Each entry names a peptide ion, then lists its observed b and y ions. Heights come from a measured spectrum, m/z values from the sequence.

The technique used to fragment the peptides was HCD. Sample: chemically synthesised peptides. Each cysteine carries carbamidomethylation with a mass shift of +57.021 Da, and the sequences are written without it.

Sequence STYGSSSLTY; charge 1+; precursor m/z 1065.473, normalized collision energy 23
283.129 111 y2
409.172 74 b4
483.245 49 y4
496.204 160 b5
570.277 148 y5
583.236 148 b6
657.309 136 y6
670.268 321 b7
714.330 296 y7
783.352 691 b8
877.394 432 y8
884.400 999 b9

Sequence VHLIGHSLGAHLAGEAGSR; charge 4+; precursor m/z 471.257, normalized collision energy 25
195.608 10 y4^2
237.135 500 b2
319.172 100 y3
329.195 200 b6^2
350.219 100 b3
372.711 120 b7^2
374.877 270 b11^3
380.701 70 y8^2
390.210 200 y4
412.572 300 b12^3
429.253 10 b8^2
436.251 320 b13^3
454.901 70 y14^3
455.258 70 b14^3
457.764 10 b9^2
473.908 140 y15^3
493.283 80 b10^2
498.272 160 b15^3
511.602 130 y16^3
513.260 190 y11^2
519.252 100 y5
520.324 40 b5
521.951 10 b16^3
549.297 999 y17^3
561.812 589 b11^2
569.802 220 y12^2
576.274 749 y6
594.983 160 y18^3
613.318 509 y13^2
618.354 40 b12^2
647.311 679 y7
653.873 20 b13^2
657.383 20 b6
710.358 210 y15^2
746.905 20 b15^2
760.395 110 y8
766.900 50 y16^2
897.454 20 y9
985.558 80 b10

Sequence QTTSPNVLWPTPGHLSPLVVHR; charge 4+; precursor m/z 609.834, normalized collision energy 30
175.119 100 y1
312.178 20 y2
411.246 90 y3
418.193 30 b4
470.605 50 y13^3
510.315 30 y4
529.317 100 y9^2
532.632 30 y14^3
557.828 20 y10^2
606.354 999 y11^2
629.289 300 b6
656.878 210 y12^2
705.404 809 y13^2
720.452 260 y6
728.357 200 b7
798.444 659 y14^2
807.484 300 y7
841.441 210 b8
854.986 80 y15^2
920.568 140 y8
1211.701 90 y11
1312.748 20 y12

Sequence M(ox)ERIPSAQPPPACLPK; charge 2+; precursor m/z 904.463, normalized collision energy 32
147.113 77 y1
244.166 738 y2
357.250 92 y3
433.186 31 b3
465.229 123 b8^2
513.755 92 b9^2
517.280 77 y4
546.270 46 b4
562.282 61 b10^2
610.808 15 b11^2
646.327 15 b12^2
685.370 46 y6
726.342 46 b13^2
766.424 31 y14^2
782.423 154 y7
782.884 31 b14^2
801.392 61 b7
830.946 31 y15^2
879.476 461 y8
929.451 999 b8
1007.534 15 y9
1026.504 77 b9
1262.656 46 y12
1291.646 61 b12
1451.677 46 b13
1564.761 184 b14

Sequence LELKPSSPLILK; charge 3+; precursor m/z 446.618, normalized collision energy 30
147.113 180 y1
243.134 360 b2
260.197 130 y2
292.213 130 y5^2
373.281 90 y3
426.745 40 b8^2
427.771 150 y8^2
486.365 80 y4
491.818 210 y9^2
583.418 220 y5
612.882 180 y11^2
670.450 40 y6
755.430 80 b7
757.482 80 y7
854.535 999 y8
965.567 80 b9

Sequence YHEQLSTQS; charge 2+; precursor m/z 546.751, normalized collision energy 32
106.050 210 y1
234.108 270 y2
279.619 80 b4^2
301.130 589 b2
335.156 90 y3
336.161 50 b5^2
379.677 70 b6^2
430.172 360 b3
558.231 959 b4
671.315 999 b5
758.347 260 b6
859.394 120 b7

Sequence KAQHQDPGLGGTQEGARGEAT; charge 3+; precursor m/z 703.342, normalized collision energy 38
110.071 250 immonium H
120.066 310 y1
191.103 80 y2
200.139 50 b2
328.198 110 b3
354.675 460 b6^2
403.201 90 b7^2
431.712 480 b8^2
465.257 410 b4
488.254 150 b9^2
516.765 140 b10^2
593.315 250 b5
595.799 60 b12^2
604.305 130 y6
661.326 999 y7
700.842 50 y15^2
708.342 899 b6
790.369 969 y8
862.417 380 b8
918.428 480 y9
959.462 50 b19^2
975.501 210 b9
1019.475 190 y10
1076.497 260 y11
1089.544 90 b11
1133.518 659 y12
1246.602 60 y13
1400.676 40 y15

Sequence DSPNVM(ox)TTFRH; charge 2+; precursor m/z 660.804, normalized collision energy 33
156.077 350 y1
203.066 60 b2
312.178 100 y2
404.692 20 y6^2
414.162 100 b4
454.226 60 y7^2
459.246 110 y3
511.248 100 y8^2
513.230 70 b5
559.774 999 y9^2
603.290 90 y10^2
661.342 390 y5
808.377 350 y6
907.445 180 y7
1021.488 120 y8
1118.541 50 y9
1165.531 20 b10

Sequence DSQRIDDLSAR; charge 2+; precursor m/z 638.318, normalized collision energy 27
175.119 110 y1
246.156 10 y2
333.188 20 y3
446.272 589 y4
473.259 10 y8^2
487.226 30 b4
537.289 30 y9^2
561.299 200 y5
580.805 999 y10^2
600.310 30 b5
676.326 70 y6
715.337 180 b6
789.410 70 y7
830.364 410 b7
943.448 30 b8
1030.480 20 b9
1101.517 40 b10

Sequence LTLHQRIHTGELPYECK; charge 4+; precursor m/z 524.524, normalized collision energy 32
147.113 60 y1
215.139 10 b2
307.143 190 y2
348.655 450 y5^2
405.197 10 y6^2
429.570 70 b11^3
436.186 110 y3
500.296 80 b8^2
550.820 60 b9^2
579.331 120 b10^2
589.958 20 y14^3
599.249 280 y4
643.852 999 b11^2
661.335 20 y16^3
696.302 420 y5
700.394 290 b12^2
749.442 20 b6
862.526 50 b7
999.585 40 b8